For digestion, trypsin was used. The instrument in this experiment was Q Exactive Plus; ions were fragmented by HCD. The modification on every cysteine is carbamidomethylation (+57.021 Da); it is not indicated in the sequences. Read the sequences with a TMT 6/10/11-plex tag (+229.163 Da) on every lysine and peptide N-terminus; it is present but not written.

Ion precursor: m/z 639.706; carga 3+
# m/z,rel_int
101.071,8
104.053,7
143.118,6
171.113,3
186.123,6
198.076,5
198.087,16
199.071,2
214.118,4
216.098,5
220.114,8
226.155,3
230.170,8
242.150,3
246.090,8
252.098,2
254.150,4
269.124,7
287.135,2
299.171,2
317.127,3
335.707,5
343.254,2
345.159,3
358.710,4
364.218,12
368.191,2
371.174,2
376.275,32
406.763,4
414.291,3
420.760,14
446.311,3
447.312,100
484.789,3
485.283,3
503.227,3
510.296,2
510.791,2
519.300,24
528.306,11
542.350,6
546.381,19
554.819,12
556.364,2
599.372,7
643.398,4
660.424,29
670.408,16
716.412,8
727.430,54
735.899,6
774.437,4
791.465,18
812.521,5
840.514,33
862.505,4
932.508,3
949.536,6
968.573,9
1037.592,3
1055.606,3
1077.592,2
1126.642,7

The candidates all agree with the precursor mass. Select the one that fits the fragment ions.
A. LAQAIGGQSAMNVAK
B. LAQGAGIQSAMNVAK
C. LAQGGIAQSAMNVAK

Best fit: B
Matched fragment ions of the b and y series: 15 for A, 18 for B and 16 for C.

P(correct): 99%
Interpreted peaks: 101.071: Q immonium; 104.053: M immonium; 143.118: internal GI-CO; 171.113: internal GI; 186.123: internal NV-CO; 198.087: internal QS-H2O; 214.118: internal NV; 216.098: internal QS; 230.170: tag ion; 242.150: internal IQ; 246.090: internal MN; 269.124: internal QSA-H2O; 287.135: internal QSA; 299.171: internal GIQ; 317.127: internal AMN; 343.254: b1; 345.159: internal MNV; 376.275: y1; 414.291: b2; 447.312: y2; 542.350: b3; 546.381: y3; 599.372: b4; 643.398: y4-NH3; 660.424: y4; 670.408: b5; 727.430: b6; 774.437: y5-NH3; 791.465: y5; 812.521: a7; 840.514: b7; 862.505: y6; 932.508: y7-NH3; 949.536: y7; 968.573: b8; 1037.592: b9-H2O; 1055.606: b9; 1077.592: y8; 1126.642: b10